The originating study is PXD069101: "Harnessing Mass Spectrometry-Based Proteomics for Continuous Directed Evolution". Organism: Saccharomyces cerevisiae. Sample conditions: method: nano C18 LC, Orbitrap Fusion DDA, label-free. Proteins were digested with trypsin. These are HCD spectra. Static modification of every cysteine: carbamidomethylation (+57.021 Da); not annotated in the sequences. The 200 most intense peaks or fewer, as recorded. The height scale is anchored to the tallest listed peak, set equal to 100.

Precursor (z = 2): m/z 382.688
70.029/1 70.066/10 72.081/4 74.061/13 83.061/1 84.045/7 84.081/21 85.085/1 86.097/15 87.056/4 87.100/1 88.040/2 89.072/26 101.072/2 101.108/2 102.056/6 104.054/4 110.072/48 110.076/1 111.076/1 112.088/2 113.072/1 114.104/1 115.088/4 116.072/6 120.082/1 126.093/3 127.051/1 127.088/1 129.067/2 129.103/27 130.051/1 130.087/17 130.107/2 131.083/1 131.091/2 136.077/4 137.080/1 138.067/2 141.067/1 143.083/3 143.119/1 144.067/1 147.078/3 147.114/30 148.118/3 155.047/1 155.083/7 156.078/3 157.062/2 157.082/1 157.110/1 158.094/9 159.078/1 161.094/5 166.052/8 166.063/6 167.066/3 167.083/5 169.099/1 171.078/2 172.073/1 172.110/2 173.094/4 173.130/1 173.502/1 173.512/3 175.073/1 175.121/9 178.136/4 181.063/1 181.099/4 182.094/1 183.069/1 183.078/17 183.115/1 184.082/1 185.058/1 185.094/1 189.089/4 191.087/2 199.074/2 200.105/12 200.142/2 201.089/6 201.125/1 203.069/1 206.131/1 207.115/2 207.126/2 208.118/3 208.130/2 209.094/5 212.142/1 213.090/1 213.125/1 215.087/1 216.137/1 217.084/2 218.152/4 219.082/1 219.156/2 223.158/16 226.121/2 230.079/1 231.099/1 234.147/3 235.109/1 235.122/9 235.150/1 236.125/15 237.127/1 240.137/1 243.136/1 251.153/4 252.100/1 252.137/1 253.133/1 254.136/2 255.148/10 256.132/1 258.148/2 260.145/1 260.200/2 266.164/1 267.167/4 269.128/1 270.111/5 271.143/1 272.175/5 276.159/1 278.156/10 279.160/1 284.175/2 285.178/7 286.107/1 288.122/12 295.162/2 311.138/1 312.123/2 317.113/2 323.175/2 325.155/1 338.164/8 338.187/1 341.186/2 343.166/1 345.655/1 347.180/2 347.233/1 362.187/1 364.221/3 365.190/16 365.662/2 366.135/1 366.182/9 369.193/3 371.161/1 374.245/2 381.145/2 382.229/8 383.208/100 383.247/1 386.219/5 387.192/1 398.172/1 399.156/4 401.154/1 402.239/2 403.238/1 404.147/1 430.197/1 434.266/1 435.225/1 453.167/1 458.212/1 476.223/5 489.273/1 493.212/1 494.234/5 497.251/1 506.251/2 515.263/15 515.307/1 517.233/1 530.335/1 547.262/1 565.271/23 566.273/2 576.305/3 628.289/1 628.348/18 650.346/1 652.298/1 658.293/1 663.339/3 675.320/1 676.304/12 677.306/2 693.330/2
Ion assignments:
147.114	y1 +K
278.156	y2 +M
365.190	y3 +S
494.234	y4 +E
565.271	y5 +A
693.330	y6 +Q
200.105	b2 +AQ
271.143	b3 +A
129.103	y1-H2O
130.087	y1-NH3
260.145	y2-H2O
347.180	y3-H2O
476.223	y4-H2O
547.262	y5-H2O
675.320	y6-H2O
676.304	y6-NH3
338.164	y6-H2O^2
182.094	b2-H2O
183.078	b2-NH3
253.133	b3-H2O
172.110	a2
270.111	AES-H2O internal
288.122	AES internal
84.045	E-H2O immonium
84.081	K-NH3 immonium
101.072	Q immonium
101.108	K immonium
102.056	E immonium
104.054	M immonium
85.085	K-NH3 immonium M+1
130.107	y1-H2O M+1
131.091	y1-NH3 M+1
148.118	y1 M+1
184.082	b2-NH3 M+1
279.160	y2 M+1
566.273	y5 M+1
677.306	y6-NH3 M+1
Suggested sequence: AQAESMK (99%)
Modified residues: none; Backbone bonds with an ion: 6 of 6; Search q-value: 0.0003; Species: Saccharomyces cerevisiae; Neutral mass: 763.361 Da; Specificity: one end was not made by the enzyme; Stretches of unproven order: none